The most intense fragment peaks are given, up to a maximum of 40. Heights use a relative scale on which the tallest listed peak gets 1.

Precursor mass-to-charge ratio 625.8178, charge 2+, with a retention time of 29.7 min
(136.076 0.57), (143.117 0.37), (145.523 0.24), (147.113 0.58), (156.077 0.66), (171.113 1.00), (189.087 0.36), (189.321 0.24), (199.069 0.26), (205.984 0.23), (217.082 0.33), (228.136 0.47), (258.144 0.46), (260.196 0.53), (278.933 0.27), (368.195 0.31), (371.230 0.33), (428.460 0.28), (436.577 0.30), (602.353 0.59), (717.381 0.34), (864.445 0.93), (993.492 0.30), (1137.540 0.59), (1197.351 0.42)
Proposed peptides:
1) LGSEFDNVELK: 99%
PTMs: none | Elemental formula: C55H87N13O20 | Calculated monoisotopic mass: 1249.6190 Da | Matched intensity: 61% | Bonds covered: 8 of 10 | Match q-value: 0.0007 | Termini: one end was not made by the enzyme | Order not fixed by the main ion series: N7-E9
Ions assigned: 147.113 y1 | 260.196 y2 | 602.353 y5 | 717.381 y6 | 864.445 y7 | 993.492 y8 | 1137.540 y10 | 171.113 b2 | 258.144 b3 | 371.230 y3-H2O | 143.117 a2 | 189.087 int(SE-CO) | 217.082 int(SE)

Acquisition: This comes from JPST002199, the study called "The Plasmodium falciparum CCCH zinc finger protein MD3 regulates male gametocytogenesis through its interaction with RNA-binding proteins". Recorded for this sample: organism: Plasmodium falciparum. Proteins were cut into peptides with trypsin. Fragmentation used: HCD.